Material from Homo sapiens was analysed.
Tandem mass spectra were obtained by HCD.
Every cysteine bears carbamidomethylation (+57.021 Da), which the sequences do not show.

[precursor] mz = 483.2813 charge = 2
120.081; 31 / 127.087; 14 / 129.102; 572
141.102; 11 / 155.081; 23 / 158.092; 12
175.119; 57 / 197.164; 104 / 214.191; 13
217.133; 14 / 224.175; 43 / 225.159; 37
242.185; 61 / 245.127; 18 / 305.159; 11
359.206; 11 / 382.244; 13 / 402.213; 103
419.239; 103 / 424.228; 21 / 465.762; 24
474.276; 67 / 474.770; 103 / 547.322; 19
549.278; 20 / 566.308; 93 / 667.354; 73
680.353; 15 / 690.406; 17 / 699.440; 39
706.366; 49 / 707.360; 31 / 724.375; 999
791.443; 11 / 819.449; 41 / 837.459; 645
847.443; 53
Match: KLGTFPFR - secure
Modifications: none | Chemical formula: C47H72N12O10 | Precursor error: -1.4 ppm | Intensity explained: 74% | Cleavages seen: 6 of 7 | From protein: 4-hydroxy-2-oxoglutarate aldolase, mitochondrial (HOGA1, Q86XE5) | Stretches of unproven order: P6-F7
Peak assignments:
ion	m/z
y1	175.119
y3	419.239
y4	566.308
y5	667.354
y6	724.375
y7	837.459
b2	242.185
b5	547.322
b7	791.443
y1-17	158.092
y2-17	305.159
y3-17	402.213
y4-17	549.278
y6-18	706.366
y7-18	819.449
b2-18	224.175
b2-17	225.159
b4-18	382.244
a2	214.191
p-18^2	474.276
p-17^2	474.770
int(FP-28)	217.133
int(FP)	245.127
imm. F	120.081